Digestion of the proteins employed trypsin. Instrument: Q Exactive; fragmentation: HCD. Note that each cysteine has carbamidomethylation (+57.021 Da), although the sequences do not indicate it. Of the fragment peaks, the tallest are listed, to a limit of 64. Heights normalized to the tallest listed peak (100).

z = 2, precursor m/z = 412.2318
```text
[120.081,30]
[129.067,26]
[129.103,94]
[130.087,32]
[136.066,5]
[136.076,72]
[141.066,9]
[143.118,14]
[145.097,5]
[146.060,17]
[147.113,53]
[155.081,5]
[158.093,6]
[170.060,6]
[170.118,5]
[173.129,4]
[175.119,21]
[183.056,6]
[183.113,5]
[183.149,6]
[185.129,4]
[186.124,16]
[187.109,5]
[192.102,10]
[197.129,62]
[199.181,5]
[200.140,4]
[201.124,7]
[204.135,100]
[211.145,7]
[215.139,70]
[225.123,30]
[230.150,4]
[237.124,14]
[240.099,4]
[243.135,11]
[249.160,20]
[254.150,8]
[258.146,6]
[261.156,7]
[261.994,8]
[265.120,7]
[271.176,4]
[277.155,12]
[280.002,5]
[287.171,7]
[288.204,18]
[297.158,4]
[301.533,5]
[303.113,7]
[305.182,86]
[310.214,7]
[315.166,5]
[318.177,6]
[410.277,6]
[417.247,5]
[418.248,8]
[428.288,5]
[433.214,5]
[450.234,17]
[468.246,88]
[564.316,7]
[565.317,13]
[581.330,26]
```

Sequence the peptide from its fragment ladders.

Precursor at m/z 412.2318 and 2+, hence neutral mass 822.449 Da.

Beginning at water plus a proton (19.018), read the y ions from the C-terminus:
y1 147.113: +128.095 = K
y2 204.135: +57.022 = G
y3 305.182: +101.047 = T
y4 468.246: +163.064 = Y
y5 581.330: +113.084 = L/I
Remaining mass between the last y ion and MH+: 242.13 = a gap that may be E + L/I, or K + N (this step gives no order)

What the steps support is [242.13 Da]LYTGK; they leave the rest open. L is written for L/I.

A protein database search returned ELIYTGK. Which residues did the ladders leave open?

242.13 = EL (calculated 242.127)
The whole peptide comes to 822.449 Da, against 822.449 measured.

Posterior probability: 98%
Ion assignments:
- y1, 147.113
- y2, 204.135
- y3, 305.182
- y4, 468.246
- y5, 581.330
- b2, 243.135
- y1-H2O, 129.103
- y1-NH3, 130.087
- y2-H2O, 186.124
- y2-NH3, 187.109
- y3-H2O, 287.171
- y4-H2O, 450.234
- b2-H2O, 225.123
- a2, 215.139
- internal YT-CO, 237.124
- internal IY-CO, 249.160
- internal YT, 265.120
- internal IY, 277.155
- Imm-Y, 136.076